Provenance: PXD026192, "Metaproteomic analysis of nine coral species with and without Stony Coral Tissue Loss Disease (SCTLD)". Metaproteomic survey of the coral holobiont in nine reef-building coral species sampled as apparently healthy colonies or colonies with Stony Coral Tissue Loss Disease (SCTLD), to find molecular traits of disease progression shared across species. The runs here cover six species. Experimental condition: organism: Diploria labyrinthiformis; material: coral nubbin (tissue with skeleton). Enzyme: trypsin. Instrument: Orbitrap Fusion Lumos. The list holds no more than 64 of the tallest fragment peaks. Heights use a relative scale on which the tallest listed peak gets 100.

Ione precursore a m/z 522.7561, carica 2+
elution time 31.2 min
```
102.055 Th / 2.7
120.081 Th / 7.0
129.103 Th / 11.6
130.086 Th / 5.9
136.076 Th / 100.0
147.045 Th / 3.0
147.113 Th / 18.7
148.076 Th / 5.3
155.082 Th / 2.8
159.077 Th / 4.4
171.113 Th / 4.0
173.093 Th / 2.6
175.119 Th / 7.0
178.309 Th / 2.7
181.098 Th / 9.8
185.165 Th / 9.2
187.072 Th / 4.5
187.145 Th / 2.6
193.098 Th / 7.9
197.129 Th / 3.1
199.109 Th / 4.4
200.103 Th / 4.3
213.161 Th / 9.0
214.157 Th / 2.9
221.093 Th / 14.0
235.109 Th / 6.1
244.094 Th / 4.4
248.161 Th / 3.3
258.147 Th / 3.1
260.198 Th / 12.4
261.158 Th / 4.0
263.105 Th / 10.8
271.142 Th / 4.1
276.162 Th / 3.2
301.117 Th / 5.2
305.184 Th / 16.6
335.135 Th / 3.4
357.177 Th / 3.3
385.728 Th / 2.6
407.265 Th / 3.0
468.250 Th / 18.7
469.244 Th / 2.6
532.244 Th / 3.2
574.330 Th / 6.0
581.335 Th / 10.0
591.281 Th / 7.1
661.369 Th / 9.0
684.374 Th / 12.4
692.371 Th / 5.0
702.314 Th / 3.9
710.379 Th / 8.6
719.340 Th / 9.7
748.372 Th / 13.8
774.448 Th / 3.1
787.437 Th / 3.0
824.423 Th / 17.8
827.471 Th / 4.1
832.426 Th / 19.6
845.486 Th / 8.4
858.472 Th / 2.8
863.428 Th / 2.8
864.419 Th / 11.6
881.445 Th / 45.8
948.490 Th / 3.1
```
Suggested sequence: YGNELYGTK (0.99)
Modified residues: none | Molecular formula: C47H69N11O16 | Calculated monoisotopic mass: 1043.4924 Da | Mass error: +5.0 ppm | Share of listed intensity explained: 57% | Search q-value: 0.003 | Precursor neutral mass: 1043.498 Da | Termini: one end was not made by the enzyme | Order taken from the database: none
Identified fragments: y1 at 147.113, y2 at 248.161, y3 at 305.184, y4 at 468.250, y5 at 581.335, y6 at 710.379, y7 at 824.423, y8 at 881.445, b2 at 221.093, b3 at 335.135, y1-H2O at 129.103, y1-NH3 at 130.086, y6-H2O at 692.371, y8-H2O at 863.428, y8-NH3 at 864.419, a2 at 193.098, int(GT) at 159.077, int(NE) at 244.094, int(GNE) at 301.117, int(NEL) at 357.177, immonium E at 102.055, immonium Y at 136.076